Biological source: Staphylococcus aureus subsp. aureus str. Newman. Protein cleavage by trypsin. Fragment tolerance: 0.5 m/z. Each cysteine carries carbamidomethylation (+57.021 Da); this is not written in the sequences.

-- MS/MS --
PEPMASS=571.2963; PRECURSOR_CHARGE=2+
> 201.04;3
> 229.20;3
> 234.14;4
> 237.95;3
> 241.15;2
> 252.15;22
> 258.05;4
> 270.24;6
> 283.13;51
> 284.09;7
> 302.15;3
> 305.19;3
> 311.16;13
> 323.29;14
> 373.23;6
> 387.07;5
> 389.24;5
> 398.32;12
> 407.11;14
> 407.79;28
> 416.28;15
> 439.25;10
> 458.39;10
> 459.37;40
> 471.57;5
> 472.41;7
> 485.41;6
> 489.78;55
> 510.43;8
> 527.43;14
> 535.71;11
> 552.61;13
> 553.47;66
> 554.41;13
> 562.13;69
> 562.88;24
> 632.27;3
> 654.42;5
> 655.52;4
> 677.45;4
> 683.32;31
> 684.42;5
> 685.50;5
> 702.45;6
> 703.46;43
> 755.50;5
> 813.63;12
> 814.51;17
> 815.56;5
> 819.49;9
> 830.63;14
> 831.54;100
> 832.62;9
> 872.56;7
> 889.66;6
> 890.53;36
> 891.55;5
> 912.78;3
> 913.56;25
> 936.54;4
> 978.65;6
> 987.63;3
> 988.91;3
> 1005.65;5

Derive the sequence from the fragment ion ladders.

Precursor: m/z 571.2963; charge: 2+; neutral mass: 1140.578 Da.

y-ion ladder, read starting at the C-terminus, from H2O plus a proton (19.018):
y 252.15: +233.13 = unidentified residues
y 323.29: +71.14 = A
y 459.37: +136.08 = unidentified residues
y 703.46: +244.09 = possibly D + E, or F + P, or L/I + M, or M(+15.99) + P (order not shown)
y 831.54: +128.08 = K/Q
y 978.65: +147.11 = F
Subtracting the last y ion from MH+: 162.94 = Y

Series: b; read from: N-terminus; start: a proton (1.007):
b2 311.16: +310.15 = possibly F + Y, or M(+15.99) + Y (order not shown)
b3 439.25: +128.09 = K/Q
b5 683.32: +244.07 = possibly D + E, or F + P, or L/I + M, or M(+15.99) + P (order not shown)
b 819.49: +136.17 = unidentified residues
b 890.53: +71.04 = A
b 987.63: +97.10 = P
MH+ less water exceeds the last b ion by 135.94, corresponding to unidentified residues

Result: YF(K/Q)<244.07><136.17>AP<135.94>, incomplete where a mass is shown.

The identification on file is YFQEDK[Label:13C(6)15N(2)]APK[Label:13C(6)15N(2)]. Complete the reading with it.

- ED: calculated 244.070, observed 244.07
- K[Label:13C(6)15N(2)]: calculated 136.109, observed 136.17
- K[Label:13C(6)15N(2)]: calculated 136.109, observed 135.94
Calculated mass 1140.579 Da; observed 1140.578 Da.

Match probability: 99%
Peaks accounted for:
252.15: y_2
323.29: y_3
459.37: y_4
703.46: y_6
831.54: y_7
416.28: y_7++
978.65: y_8
489.78: y_8++
311.16: b_2
439.25: b_3
683.32: b_5
819.49: b_6
890.53: b_7
987.63: b_8
234.14: y_2-H2O
305.19: y_3-H2O
685.50: y_6-H2O
814.51: y_7-NH3
872.56: b_7-H2O
283.13: a_2
562.13: precursor-H2O++
684.42: b_5 13C
815.56: y_7-NH3 13C
832.62: y_7 13C
891.55: b_7 13C